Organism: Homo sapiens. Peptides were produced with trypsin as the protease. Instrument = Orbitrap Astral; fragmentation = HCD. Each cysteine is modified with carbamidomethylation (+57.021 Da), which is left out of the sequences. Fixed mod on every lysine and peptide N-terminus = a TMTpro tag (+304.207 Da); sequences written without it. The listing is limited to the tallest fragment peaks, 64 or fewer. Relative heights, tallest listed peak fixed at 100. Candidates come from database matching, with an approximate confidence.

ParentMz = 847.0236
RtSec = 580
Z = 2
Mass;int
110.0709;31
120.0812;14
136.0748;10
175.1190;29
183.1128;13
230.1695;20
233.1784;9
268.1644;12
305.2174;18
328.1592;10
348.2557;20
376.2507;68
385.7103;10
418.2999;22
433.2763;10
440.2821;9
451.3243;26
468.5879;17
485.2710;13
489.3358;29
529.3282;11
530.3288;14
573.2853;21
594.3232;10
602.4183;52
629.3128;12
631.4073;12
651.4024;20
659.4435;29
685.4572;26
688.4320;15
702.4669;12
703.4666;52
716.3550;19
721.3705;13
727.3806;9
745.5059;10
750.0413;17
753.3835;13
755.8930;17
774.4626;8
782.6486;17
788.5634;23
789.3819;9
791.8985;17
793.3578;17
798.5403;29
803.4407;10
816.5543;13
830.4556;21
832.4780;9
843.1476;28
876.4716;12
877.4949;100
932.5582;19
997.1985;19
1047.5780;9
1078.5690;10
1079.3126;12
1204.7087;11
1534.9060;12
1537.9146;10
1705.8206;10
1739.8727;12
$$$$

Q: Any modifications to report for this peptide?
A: No, none to report.

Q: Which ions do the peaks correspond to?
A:
451.3243	y1 +K
651.4024	y3 +AE
877.4949	y5 +PE
1204.7087	y8 +LTI
376.2507	b1 +A
489.3358	b2 +L
602.4183	b3 +L
703.4666	b4 +T
816.5543	b5 +I
685.4572	b4-H2O
798.5403	b5-H2O
348.2557	a1

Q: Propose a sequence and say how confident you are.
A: ALLTIPEAEK
Conf.: secure
Other contenders: none

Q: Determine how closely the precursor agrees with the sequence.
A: The mass error is +0.5 ppm, as the calculated m/z is 847.0232.

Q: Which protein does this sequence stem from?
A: Cullin-associated NEDD8-dissociated protein 1 (CAND1, Q86VP6), residues 1182 to 1191.

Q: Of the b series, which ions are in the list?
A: b1, b2, b3, b4 and b5.